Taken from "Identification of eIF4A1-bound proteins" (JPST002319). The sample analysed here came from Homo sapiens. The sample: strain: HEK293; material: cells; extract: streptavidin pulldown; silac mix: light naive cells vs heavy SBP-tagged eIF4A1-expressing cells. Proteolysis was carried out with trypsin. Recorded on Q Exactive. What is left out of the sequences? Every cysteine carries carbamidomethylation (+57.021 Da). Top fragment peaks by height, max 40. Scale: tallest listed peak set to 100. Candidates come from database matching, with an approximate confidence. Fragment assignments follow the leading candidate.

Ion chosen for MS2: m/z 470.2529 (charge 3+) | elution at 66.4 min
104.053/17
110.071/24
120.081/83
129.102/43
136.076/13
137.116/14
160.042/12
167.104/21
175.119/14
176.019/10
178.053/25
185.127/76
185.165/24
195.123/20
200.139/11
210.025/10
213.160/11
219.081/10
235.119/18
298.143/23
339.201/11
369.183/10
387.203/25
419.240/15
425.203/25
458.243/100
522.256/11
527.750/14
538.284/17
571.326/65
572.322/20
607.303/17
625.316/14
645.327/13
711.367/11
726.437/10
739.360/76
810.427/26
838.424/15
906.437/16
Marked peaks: 185.127 y1, 387.203 y3, 458.243 y4, 571.326 y5, 425.203 b3, 538.284 b4, 625.316 b5, 739.360 b6, 838.424 b7, 607.303 b5-H2O, 711.367 a6, 185.165 internal VL-CO, 213.160 internal VL, 104.053 imm(M)
Likeliest peptide: R[+10.0083]EELSNVLAAMR[+10.0083]
How sure: almost certain, 99%
Competing matches: none close
Mods: a heavy SILAC label on R1 and a heavy SILAC label on R12
Molecular formula: C45[13C]12H101N11[15N]8O19S
Intensity explained: 50%
Cleavages seen: 8 of 11
Source protein: Large ribosomal subunit protein eL36 (RPL36, Q9Y3U8)
Position in protein: 87-98
Species: Homo sapiens
Measured neutral mass: 1407.737 Da
Residues the ladder does not order: R1-E3, A10-M11